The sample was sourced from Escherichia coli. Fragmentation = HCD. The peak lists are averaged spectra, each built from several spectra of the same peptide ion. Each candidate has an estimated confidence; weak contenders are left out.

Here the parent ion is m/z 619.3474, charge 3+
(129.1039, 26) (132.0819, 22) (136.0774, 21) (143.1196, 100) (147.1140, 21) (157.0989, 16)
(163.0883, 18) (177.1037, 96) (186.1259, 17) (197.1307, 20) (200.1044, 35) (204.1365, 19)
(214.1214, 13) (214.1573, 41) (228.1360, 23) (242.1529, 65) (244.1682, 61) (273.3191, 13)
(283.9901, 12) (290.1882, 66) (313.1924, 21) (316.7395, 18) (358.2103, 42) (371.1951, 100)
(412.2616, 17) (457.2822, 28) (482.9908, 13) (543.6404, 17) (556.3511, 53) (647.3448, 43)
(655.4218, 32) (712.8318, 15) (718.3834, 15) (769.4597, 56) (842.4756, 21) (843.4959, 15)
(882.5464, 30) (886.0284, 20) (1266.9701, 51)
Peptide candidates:
  [Carbamidomethyl]-LAEYIAQQLNVVVNPK [99%]
Calculated mass: 1855.0203 Da
Intensity explained: 66%
Bonds covered: 12 of 15
Protein match: Glycogen phosphorylase (glgP, P0AC86)
Position in protein: 527-542
Residues the ladder does not order: L1-A2, Y4-I5
Assignments:
(129.1039, 26)(y1-H2O) (132.0819, 22)(none) (136.0774, 21)(imm. Y) (143.1196, 100)(a1) (147.1140, 21)(y1) (157.0989, 16)(none)
(163.0883, 18)(none) (177.1037, 96)(none) (186.1259, 17)(internal-NV-CO) (197.1307, 20)(none) (200.1044, 35)(internal-AQ) (204.1365, 19)(none)
(214.1214, 13)(internal-NV) (214.1573, 41)(a2) (228.1360, 23)(internal-LN) (242.1529, 65)(b2) (244.1682, 61)(y2) (273.3191, 13)(none)
(283.9901, 12)(none) (290.1882, 66)(none) (313.1924, 21)(internal-IAQ) (316.7395, 18)(none) (358.2103, 42)(y3) (371.1951, 100)(b3)
(412.2616, 17)(internal-NVVV) (457.2822, 28)(y4) (482.9908, 13)(none) (543.6404, 17)(none) (556.3511, 53)(y5) (647.3448, 43)(b5)
(655.4218, 32)(y6) (712.8318, 15)(none) (718.3834, 15)(b6) (769.4597, 56)(y7) (842.4756, 21)(none) (843.4959, 15)(none)
(882.5464, 30)(y8) (886.0284, 20)(none) (1266.9701, 51)(none)